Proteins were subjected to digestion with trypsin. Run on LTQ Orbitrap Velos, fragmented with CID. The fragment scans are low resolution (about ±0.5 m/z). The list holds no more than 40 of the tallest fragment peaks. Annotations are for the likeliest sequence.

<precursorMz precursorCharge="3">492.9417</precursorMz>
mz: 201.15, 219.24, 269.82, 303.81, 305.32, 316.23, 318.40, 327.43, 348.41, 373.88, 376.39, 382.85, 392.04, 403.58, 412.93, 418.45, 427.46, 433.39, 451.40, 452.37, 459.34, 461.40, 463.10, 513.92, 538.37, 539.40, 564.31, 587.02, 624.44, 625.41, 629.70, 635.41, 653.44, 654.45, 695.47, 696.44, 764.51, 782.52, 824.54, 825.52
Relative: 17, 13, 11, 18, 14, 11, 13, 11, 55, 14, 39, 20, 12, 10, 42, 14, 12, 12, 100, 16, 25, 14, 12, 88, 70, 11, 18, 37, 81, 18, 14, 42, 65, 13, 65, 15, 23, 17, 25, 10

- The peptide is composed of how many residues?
  Number of residues: 8.

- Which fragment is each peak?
  451.40,y1 +K[iTRAQ8plex]
538.37,y2 +S
269.82,y2^2
653.44,y3 +D
327.43,y3^2
782.52,y4 +E
392.04,y4^2
427.46,y5^2 +A
376.39,b1 +[iTRAQ8plex]-A
624.44,b3 +TF
695.47,b4 +A
824.54,b5 +E
412.93,b5^2
513.92,b7^2 +DS
433.39,y1-H2O
635.41,y3-H2O
764.51,y4-H2O
418.45,y5-H2O^2
459.34,b2-H2O
461.40,b6-H2O^2
348.41,b4^2 or a1
452.37,y1 iso1
539.40,y2 iso1
625.41,b3 iso1
654.45,y3 iso1
696.44,b4 iso1
825.52,b5 iso1

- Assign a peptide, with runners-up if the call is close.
  [iTRAQ8plex]-ATFAEDSK[iTRAQ8plex] (0.98)

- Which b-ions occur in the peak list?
  b1, b3, b4, b5 and b7.

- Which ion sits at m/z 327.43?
  mz=327.43; ion=y3^2; description=the last 3 residues (DSK), charge 2+

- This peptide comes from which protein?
  Endothelin-converting enzyme 1 (Ece1, P42893, Rattus norvegicus), residues 446 to 453.